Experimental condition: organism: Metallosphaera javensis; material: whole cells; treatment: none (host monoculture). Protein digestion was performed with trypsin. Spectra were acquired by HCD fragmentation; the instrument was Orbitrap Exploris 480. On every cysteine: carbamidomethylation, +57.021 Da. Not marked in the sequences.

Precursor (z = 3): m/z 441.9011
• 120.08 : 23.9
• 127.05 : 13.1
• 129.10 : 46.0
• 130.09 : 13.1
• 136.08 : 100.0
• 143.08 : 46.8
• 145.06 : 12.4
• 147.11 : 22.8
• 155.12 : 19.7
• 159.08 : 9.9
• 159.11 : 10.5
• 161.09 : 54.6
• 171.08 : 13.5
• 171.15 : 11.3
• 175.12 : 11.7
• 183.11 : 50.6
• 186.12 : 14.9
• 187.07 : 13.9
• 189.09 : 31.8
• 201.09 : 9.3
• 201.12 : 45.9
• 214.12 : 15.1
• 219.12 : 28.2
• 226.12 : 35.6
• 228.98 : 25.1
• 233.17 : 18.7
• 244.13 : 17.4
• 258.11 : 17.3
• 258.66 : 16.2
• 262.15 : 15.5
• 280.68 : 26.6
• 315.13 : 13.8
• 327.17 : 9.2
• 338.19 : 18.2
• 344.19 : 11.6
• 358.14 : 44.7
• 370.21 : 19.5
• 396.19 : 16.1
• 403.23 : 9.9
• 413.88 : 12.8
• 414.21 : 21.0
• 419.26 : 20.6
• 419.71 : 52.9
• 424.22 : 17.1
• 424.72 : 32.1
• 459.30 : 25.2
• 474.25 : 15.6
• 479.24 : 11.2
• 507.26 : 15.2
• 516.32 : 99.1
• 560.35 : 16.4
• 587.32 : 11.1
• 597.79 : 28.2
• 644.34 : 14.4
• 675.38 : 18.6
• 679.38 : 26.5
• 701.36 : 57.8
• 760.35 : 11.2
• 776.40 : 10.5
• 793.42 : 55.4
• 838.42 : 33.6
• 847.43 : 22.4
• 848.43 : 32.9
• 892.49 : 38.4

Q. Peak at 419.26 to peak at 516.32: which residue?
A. Observed difference: 97.06. Matching residue: proline (P). Residue mass: 97.05.

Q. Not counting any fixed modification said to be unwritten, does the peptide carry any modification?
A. Modifications to report: none.

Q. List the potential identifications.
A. STGSVVNYPSGKK (confidence 0.99)

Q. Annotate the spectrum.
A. 147.11 [y1]; 419.26 [y4]; 516.32 [y5]; 258.66 [y5^2]; 679.38 [y6]; 793.42 [y7]; 892.49 [y8]; 189.09 [b2]; 129.10 [y1-H2O]; 130.09 [y1-NH3]; 776.40 [y7-NH3]; 171.08 [b2-H2O]; 315.13 [b4-H2O]; 161.09 [a2]; 226.12 [int(GSV-H2O)]; 244.13 [int(GSV)]; 370.21 [int(PSGK)]; 136.08 [Y immonium]

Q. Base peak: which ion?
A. The ion observed at m/z 136.08 is Y immonium. It represents the immonium ion of tyrosine.